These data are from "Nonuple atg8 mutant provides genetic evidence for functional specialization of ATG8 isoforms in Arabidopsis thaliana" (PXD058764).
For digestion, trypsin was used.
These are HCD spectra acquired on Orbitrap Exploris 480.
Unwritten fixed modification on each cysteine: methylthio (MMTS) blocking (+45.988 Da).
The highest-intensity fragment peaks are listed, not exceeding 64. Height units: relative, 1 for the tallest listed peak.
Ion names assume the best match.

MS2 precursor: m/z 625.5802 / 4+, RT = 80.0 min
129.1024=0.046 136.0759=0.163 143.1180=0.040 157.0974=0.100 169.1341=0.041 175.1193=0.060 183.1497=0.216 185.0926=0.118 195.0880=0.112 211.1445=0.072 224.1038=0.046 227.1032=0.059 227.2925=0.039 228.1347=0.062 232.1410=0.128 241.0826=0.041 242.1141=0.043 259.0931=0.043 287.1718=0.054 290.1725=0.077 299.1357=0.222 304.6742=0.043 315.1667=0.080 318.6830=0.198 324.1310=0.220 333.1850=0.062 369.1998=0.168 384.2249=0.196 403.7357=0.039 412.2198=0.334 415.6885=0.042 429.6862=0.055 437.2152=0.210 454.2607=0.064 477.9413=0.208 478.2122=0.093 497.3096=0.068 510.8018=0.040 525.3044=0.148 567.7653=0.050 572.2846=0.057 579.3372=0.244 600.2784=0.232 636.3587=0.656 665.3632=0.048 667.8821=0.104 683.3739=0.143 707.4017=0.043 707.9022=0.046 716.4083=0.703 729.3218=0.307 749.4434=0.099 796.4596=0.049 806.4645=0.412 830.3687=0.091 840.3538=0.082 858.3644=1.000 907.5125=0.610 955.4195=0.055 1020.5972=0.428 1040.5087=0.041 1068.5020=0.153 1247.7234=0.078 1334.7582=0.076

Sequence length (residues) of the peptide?
Residue count: 24.

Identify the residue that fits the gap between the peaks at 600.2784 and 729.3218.
A difference of 129.0434 is observed; it matches glutamate (E), residue mass 129.0426.

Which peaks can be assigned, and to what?
175.1193 y1, 232.1410 y2, 369.1998 y3, 579.3372 y5, 290.1725 y5 2+, 636.3587 y6, 318.6830 y6 2+, 749.4434 y7, 806.4645 y8, 403.7357 y8 2+, 907.5125 y9, 454.2607 y9 2+, 1020.5972 y10, 510.8018 y10 2+, 1247.7234 y13, 1334.7582 y14, 667.8821 y14 2+, 716.4083 y15 2+, 477.9413 y15 3+, 195.0880 b2, 324.1310 b3, 437.2152 b4, 600.2784 b5, 729.3218 b6, 858.3644 b7, 429.6862 b7 2+, 955.4195 b8, 478.2122 b8 2+, 1068.5020 b9, 707.4017 y15-H2O 2+, 707.9022 y15-NH3 2+, 840.3538 b7-H2O, 572.2846 a5, 830.3687 a7, 1040.5087 a9, 157.0974 int. PS-CO, 183.1497 int. PL-CO, 185.0926 int. PS, 211.1445 int. PL, 224.1038 int. PSG-H2O, 227.1032 int. EP, 228.1347 int. GGI, 241.0826 int. EE-H2O, 242.1141 int. PSG, 259.0931 int. EE, 299.1357 int. PSGG, 315.1667 int. SGGI, 412.2198 int. PSGGI, 525.3044 int. PSGGII, 136.0759 imm Y

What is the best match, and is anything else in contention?
  GHELYEEPLPSGGIITGIGPIHGR 99%

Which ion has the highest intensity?
The ion at m/z 858.3644 is b7, corresponding to the first 7 residues (GHELYEE), charge 1+.